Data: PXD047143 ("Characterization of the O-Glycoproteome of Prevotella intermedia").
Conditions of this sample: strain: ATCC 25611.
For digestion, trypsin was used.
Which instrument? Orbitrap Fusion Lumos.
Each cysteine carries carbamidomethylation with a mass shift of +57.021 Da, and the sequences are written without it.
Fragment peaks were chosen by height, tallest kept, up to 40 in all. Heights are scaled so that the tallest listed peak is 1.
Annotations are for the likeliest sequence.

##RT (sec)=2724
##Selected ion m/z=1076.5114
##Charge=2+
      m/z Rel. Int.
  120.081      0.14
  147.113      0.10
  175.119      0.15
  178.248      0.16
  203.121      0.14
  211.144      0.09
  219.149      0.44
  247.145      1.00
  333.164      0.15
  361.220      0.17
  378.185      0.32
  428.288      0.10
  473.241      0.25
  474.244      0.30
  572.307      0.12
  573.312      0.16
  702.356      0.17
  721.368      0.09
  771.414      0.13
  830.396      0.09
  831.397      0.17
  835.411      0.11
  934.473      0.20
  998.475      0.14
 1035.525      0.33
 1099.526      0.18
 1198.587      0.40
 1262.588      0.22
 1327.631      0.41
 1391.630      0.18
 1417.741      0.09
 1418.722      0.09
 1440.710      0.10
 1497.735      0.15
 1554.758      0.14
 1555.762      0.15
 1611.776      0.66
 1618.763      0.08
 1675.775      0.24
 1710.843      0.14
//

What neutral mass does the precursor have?
Computed: 2151.008 Da. Method: (m/z − 1.00728) × 2.

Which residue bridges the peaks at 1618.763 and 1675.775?
The gap is 57.012, which matches glycine (G), residue mass 57.021.

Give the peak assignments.
175.119 = y1; 361.220 = y3; 721.368 = y6; 835.411 = y7; 998.475 = y8; 1099.526 = y9; 1262.588 = y10; 1391.630 = y11; 1618.763 = y14; 1675.775 = y15; 247.145 = b2; 378.185 = b3; 771.414 = y7-CH4SO; 934.473 = y8-CH4SO; 1035.525 = y9-CH4SO; 1198.587 = y10-CH4SO; 1327.631 = y11-CH4SO; 1440.710 = y12-CH4SO; 1497.735 = y13-CH4SO; 1554.758 = y14-CH4SO; 1611.776 = y15-CH4SO; 1710.843 = y16-CH4SO; 219.149 = a2; 120.081 = immonium F; 1555.762 = y14-CH4SO iso1

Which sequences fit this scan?
VFMVGGGLEYTYNNM(ox)VSVR
Reliability: firm, 99%
Not ruled out: none close